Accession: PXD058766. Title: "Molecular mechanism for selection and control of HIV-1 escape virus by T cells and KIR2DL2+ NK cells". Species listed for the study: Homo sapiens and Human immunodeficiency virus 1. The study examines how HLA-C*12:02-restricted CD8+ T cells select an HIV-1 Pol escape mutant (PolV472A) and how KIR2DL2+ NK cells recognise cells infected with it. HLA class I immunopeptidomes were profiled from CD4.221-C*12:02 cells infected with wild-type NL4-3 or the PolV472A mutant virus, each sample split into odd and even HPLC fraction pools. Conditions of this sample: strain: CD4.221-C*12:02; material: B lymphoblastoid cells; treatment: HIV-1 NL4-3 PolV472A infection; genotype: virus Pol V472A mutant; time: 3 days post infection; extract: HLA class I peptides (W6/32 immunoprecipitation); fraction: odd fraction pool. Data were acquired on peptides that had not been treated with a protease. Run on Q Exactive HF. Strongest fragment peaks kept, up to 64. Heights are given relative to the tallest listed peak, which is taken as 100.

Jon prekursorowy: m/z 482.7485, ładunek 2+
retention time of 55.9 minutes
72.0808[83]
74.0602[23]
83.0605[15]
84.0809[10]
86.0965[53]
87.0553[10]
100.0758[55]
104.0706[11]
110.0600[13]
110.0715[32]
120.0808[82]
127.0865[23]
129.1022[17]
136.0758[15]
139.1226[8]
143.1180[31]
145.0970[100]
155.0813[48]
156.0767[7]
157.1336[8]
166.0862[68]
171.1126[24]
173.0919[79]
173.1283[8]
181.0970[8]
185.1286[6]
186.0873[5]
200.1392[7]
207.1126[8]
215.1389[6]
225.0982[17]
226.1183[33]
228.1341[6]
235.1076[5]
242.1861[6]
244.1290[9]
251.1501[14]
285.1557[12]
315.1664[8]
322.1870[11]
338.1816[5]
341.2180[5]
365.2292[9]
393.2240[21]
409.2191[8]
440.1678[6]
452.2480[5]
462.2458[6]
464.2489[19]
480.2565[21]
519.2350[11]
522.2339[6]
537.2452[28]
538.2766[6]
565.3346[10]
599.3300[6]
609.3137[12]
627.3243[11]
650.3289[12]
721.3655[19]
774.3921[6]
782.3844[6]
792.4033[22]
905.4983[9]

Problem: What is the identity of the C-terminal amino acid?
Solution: That is phenylalanine (F).

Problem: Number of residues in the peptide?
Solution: 9 residues in total.

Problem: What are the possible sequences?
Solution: ATAAIHSFF (99%)

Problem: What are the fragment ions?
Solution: 166.0862 y1; 537.2452 y4; 650.3289 y5; 721.3655 y6; 792.4033 y7; 173.0919 b2; 244.1290 b3; 315.1664 b4; 519.2350 y4-H2O; 774.3921 y7-H2O; 155.0813 b2-H2O; 226.1183 b3-H2O; 145.0970 a2; 157.1336 int(AI-CO); 185.1286 int(AI); 207.1126 int(SF-CO); 225.0982 int(HS); 235.1076 int(SF); 251.1501 int(IH); 322.1870 int(AIH); 338.1816 int(IHS); 393.2240 int(AAIH); 409.2191 int(AIHS); 74.0602 T immonium; 86.0965 L/I immonium; 110.0715 H immonium; 120.0808 F immonium

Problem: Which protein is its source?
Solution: Asparaginyl-tRNA synthetase (NARS2, Q96I59, Homo sapiens), residues 162 to 170.

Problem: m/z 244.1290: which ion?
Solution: m/z 244.1290: b3, the first 3 residues (ATA), charge 1+.